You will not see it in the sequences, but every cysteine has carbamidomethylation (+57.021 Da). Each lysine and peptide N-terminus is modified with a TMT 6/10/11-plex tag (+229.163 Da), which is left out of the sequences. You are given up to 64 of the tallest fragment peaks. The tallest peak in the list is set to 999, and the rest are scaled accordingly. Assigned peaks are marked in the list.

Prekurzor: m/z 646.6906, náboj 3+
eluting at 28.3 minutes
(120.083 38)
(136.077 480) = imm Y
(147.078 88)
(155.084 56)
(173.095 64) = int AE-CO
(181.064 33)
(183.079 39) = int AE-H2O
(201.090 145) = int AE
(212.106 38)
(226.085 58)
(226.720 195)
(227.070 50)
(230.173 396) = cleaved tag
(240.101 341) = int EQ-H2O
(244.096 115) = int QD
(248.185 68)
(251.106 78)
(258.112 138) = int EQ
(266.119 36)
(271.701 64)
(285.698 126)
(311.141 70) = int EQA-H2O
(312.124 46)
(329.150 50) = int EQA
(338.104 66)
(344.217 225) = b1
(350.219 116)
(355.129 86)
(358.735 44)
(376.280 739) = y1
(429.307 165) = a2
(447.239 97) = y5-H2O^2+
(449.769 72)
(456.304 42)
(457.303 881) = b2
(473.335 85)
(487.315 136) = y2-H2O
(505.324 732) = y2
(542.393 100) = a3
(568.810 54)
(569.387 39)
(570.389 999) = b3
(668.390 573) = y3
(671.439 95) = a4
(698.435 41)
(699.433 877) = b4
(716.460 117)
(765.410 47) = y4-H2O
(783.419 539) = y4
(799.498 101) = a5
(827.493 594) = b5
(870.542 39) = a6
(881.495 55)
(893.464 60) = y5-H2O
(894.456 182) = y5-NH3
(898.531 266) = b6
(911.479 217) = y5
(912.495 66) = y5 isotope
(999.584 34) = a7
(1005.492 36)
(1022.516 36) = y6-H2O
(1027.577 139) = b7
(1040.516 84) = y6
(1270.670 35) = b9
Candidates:
  NLIEQAEQDYEK - high
PTMs: only the fixed ones
Formula: C79[13C]8H138N18[15N]2O29
Calculated monoisotopic mass: 1937.0148 Da
Share of listed intensity explained: 84%
Bonds covered: 11 of 11

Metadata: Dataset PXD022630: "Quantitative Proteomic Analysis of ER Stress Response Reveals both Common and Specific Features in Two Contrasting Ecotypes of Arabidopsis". In terms of species, the sample is from Arabidopsis thaliana. Recorded for this sample: material: whole seedlings. Proteolysis: trypsin. Instrument = Q Exactive; fragmentation = HCD.